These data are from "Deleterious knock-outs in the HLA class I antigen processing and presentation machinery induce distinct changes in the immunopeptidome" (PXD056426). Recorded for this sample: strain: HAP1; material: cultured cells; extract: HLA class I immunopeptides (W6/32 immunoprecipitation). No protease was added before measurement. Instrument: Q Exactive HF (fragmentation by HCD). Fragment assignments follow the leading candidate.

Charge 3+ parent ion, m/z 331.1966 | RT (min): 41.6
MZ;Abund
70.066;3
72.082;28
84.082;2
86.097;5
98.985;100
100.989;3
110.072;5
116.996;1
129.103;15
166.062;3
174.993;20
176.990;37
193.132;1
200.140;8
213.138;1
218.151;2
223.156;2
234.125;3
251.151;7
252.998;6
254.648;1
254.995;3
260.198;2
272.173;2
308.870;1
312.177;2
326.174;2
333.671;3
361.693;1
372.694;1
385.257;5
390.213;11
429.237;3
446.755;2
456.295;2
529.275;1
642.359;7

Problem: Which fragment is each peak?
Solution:
y3: 385.26
y3++: 193.13
y4: 456.30
y6: 642.36
y7++: 390.21
y8++: 446.76
immonium P: 70.07
immonium V: 72.08
immonium L/I: 86.10
immonium H: 110.07

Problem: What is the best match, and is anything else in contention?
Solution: VLHGEAPRI (firm)

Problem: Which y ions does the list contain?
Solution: y3, y4, y6, y7 and y8.

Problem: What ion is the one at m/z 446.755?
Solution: The peak at m/z 446.755 is the ion y8++, which here means the last 8 residues (LHGEAPRI), charge 2+.

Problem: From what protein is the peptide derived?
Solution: Eukaryotic translation initiation factor 3 subunit B (EIF3B, P55884), residues 579 to 587.